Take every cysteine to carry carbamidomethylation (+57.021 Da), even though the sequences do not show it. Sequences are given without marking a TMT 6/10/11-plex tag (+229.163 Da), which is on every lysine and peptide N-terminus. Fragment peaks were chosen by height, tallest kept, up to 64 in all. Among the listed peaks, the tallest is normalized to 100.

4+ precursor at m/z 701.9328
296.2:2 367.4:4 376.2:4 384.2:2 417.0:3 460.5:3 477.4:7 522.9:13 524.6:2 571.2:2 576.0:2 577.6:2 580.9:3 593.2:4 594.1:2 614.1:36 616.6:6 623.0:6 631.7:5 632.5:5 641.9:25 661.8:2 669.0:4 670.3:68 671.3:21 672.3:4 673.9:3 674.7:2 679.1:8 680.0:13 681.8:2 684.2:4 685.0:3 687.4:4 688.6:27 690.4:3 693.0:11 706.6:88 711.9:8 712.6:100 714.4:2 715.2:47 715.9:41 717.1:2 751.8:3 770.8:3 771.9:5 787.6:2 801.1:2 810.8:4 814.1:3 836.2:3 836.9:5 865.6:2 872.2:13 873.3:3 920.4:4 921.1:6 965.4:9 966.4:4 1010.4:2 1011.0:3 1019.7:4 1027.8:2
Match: VELVPPTPAEIPTAIQSVKK
Confidence in the match: 99%
PTMs: only the fixed ones
Elemental formula: C121[13C]12H225N26[15N]3O35
Share of listed intensity explained: 52%
Cleavages seen: 7 of 19
Source protein: ATP synthase F(0) complex subunit g, mitochondrial (Atp5mg, Q9CPQ8)
Position in protein: 36-55
Species: Mus musculus
Measured neutral mass: 2803.702 Da
What each peak is:
mz,ion
376.2,y1
614.1,y13^3
641.9,y14-H2O^3
670.3,b4
671.3,b4 M+1
688.6,b11^2
712.6,y16^3
715.9,y9^2
771.9,y10^2
872.2,y12^2
965.4,b7
966.4,b7 M+1
1019.7,y15^2

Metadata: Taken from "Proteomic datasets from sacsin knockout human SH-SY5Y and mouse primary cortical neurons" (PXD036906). Organism of origin: Mus musculus. Proteolytic enzyme: trypsin. Spectra were acquired by CID fragmentation. The fragment scans are low resolution (about ±0.5 m/z).